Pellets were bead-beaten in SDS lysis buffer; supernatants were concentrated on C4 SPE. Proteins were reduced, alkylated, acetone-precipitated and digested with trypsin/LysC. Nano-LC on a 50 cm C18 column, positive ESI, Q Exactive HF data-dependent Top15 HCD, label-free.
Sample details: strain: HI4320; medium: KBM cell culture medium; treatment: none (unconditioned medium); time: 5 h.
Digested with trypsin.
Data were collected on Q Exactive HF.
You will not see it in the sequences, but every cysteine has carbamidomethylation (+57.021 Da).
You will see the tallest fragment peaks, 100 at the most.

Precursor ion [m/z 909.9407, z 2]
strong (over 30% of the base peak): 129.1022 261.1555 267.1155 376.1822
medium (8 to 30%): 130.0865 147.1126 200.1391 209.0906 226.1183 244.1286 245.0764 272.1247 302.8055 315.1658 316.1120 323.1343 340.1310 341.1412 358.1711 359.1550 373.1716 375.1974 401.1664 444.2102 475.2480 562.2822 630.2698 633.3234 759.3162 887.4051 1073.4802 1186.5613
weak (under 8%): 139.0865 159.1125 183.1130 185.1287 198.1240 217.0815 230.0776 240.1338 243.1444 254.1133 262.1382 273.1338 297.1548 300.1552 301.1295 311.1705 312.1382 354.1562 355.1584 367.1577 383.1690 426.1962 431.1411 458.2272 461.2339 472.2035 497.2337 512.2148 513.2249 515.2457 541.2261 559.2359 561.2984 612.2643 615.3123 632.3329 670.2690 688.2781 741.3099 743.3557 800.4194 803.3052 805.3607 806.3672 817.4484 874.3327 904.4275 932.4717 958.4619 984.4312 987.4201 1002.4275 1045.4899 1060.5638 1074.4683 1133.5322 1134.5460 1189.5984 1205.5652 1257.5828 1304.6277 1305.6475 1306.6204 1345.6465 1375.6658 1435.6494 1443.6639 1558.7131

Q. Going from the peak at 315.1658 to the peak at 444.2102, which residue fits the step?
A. Spacing 129.0444 -> glutamate (E), residue mass 129.0426.

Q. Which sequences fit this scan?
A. AKDEADEKDAIASVN[Deamidated]NK
Chance of being right: 0.98
Alternative assignments: none in contention

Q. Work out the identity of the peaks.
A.
ion	m/z
y1-H2O+	129.1022
y1-NH3+	130.0865
y1+	147.1126
b2-NH3+	183.1130
int. AI	185.1287
b2+	200.1391
int. DE-CO	217.0815
int. N[Deamidated]N	230.0776
y2-H2O+	243.1444
y2-NH3+	244.1286
int. DE	245.0764
y2+	261.1555
b3-H2O+	297.1548
int. DAI	300.1552
b3+	315.1658
int. DEA	316.1120
int. KDE-H2O	355.1584
y3-H2O+	358.1711
y3-NH3+	359.1550
int. KDE	373.1716
y3+	376.1822
b4-H2O+	426.1962
int. DEAD	431.1411
b4+	444.2102
y4-NH3+	458.2272
y4+	475.2480
b5-H2O+	497.2337
b5+	515.2457
y5+	562.2822
b6-H2O+	612.2643
y6-H2O+	615.3123
b6+	630.2698
y6+	633.3234
b7-H2O+	741.3099
b7+	759.3162
y8-NH3+	800.4194
y8+	817.4484
b8+	887.4051
y9+	932.4717
b9-H2O+	984.4312
b9+	1002.4275
y10+	1060.5638
b10+	1073.4802
b11+	1186.5613
y11+	1189.5984
b12+	1257.5828
y12+	1304.6277
y13+	1375.6658
b15+	1558.7131

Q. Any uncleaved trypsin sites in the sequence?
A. After K2 and K8; 2 in total.

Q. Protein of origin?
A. 30S ribosomal protein S1 (rpsA, B4ET27, Proteus mirabilis), residues 521 to 537.

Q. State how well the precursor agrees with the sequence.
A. Calculation gives m/z 909.9394, hence an error of +1.4 ppm.